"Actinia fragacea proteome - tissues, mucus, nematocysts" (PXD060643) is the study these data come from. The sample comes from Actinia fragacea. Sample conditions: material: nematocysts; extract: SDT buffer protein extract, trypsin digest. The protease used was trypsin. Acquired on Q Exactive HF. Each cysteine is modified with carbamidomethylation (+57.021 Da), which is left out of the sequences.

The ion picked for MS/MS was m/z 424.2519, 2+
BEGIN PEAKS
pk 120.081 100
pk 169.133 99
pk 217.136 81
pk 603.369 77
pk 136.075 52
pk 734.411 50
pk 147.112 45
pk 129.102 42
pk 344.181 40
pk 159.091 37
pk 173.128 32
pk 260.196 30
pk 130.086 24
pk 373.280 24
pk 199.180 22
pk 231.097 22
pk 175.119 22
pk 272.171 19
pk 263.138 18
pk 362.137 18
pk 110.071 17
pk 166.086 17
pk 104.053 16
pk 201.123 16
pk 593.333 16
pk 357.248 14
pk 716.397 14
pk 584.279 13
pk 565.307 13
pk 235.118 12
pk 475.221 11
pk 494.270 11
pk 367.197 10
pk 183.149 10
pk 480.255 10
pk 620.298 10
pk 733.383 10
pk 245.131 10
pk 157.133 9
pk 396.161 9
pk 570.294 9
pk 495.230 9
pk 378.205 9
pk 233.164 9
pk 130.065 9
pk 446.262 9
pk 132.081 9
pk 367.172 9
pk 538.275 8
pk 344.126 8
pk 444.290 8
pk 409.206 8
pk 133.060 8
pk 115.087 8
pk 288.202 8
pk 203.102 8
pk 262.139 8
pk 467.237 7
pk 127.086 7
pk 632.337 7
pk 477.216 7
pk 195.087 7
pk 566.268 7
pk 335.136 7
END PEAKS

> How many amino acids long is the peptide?
Number of residues: 7.

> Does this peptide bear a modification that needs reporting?
No, none to report.

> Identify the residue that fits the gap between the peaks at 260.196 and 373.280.
The residue matching the gap of 113.084 is leucine or isoleucine (L/I), residue mass 113.084.

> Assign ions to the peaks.
y1 +K: 147.112
y2 +L: 260.196
y3 +L: 373.280
y5 +TE: 603.369
y6 +M: 734.411
b2 +LM: 245.131
b4 +TE: 475.221
y1-H2O: 129.102
y1-NH3: 130.086
y6-H2O: 716.397
b5-H2O: 570.294
a2: 217.136
internal-MTE-H2O: 344.126
internal-TEL: 344.181
internal-MTE: 362.137
immonium M: 104.053

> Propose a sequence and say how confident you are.
LMTELLK
Match confidence: 0.98

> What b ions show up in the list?
b2 and b4.